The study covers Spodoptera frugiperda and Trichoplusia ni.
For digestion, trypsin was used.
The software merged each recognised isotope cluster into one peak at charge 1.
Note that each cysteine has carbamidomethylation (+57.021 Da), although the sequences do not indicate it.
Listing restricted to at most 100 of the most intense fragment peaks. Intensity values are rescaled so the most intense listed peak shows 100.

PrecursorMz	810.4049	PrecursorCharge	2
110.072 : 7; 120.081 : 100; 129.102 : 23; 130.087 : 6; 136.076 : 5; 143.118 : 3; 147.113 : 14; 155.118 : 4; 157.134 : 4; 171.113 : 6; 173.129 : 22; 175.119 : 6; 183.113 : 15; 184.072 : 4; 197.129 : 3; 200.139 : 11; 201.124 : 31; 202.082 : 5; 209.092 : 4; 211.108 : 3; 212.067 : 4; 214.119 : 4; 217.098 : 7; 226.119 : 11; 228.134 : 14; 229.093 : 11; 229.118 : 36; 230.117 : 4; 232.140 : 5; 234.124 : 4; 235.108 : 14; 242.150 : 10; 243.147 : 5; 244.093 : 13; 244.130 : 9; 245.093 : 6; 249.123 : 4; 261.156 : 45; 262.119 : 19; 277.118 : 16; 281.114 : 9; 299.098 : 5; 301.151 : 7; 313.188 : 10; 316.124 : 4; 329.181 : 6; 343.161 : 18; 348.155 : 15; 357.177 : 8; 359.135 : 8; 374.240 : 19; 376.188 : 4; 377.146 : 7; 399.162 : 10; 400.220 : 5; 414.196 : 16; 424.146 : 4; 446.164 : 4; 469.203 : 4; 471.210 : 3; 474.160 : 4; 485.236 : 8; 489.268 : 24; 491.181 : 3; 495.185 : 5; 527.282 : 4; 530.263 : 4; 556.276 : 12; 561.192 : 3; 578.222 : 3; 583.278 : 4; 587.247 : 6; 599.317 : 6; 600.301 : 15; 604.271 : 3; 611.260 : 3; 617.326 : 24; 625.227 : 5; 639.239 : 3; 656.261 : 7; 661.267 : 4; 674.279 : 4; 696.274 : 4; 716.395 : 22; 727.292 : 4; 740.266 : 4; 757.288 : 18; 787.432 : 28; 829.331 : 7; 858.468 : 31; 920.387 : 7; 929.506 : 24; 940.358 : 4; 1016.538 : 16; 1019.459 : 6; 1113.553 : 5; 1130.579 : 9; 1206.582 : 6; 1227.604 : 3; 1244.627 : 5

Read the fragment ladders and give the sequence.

From precursor m/z 810.4049 and charge 2+, the neutral mass comes to 1618.795 Da.

Series: y; read from: C-terminus; start: water plus a proton (19.018):
y1 147.113: +128.095 = K
y2 261.156: +114.043 = N
y3 374.240: +113.084 = L/I
y4 489.268: +115.028 = D
y5 617.326: +128.058 = Q
y6 716.395: +99.069 = V
y7 787.432: +71.037 = A
y8 858.468: +71.036 = A
y9 929.506: +71.038 = A
y10 1016.538: +87.032 = S
y11 1130.579: +114.041 = N
y12 1244.627: +114.048 = N
The last y ion falls 375.18 short of MH+, which corresponds to a gap, not read here

b series from the N-terminal end, starting value H+ (1.007):
b2 229.118: +228.111 = a gap that fits D + L/I, or E + V, or M + P (order open)
b3 376.188: +147.070 = F
b5 604.271: +228.083 = a gap that fits M + P, or N + N (order open)

So far the sequence reads {228.111}FNNSAAAVQDLNK, with masses in place of the unread parts. Leu and Ile weigh the same, so both are written L.

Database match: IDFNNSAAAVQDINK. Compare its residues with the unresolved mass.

ID weighs 228.111, for the gap of 228.111.
Its calculated mass is 1618.795 Da, and the precursor gives 1618.795.

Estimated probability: 0.99
Explained peaks:
| m/z | ion |
|---|---|
| 147.113 | y1 |
| 261.156 | y2 |
| 374.240 | y3 |
| 489.268 | y4 |
| 617.326 | y5 |
| 716.395 | y6 |
| 787.432 | y7 |
| 858.468 | y8 |
| 929.506 | y9 |
| 1016.538 | y10 |
| 1130.579 | y11 |
| 1244.627 | y12 |
| 229.118 | b2 |
| 376.188 | b3 |
| 604.271 | b5 |
| 129.102 | y1-H2O |
| 130.087 | y1-NH3 |
| 243.147 | y2-H2O |
| 244.130 | y2-NH3 |
| 599.317 | y5-H2O |
| 600.301 | y5-NH3 |
| 1227.604 | y12-NH3 |
| 211.108 | b2-H2O |
| 587.247 | b5-NH3 |
| 674.279 | b6-NH3 |
| 201.124 | a2 |
| 143.118 | int AV-CO |
| 171.113 | int AV |
| 184.072 | int NS-H2O |
| 200.139 | int VQ-CO |
| 202.082 | int NS |
| 214.119 | int AAA |
| 228.134 | int VQ |
| 229.093 | int NN |
| 234.124 | int FN-CO |
| 242.150 | int AAV |
| 244.093 | int QD |
| 262.119 | int FN |
| 301.151 | int SAAA |
| 313.188 | int AAAV |
| 316.124 | int NNS |
| 343.161 | int VQD |
| 357.177 | int QDI |
| 377.146 | int DFN |
| 414.196 | int AVQD |
| 120.081 | imm. F |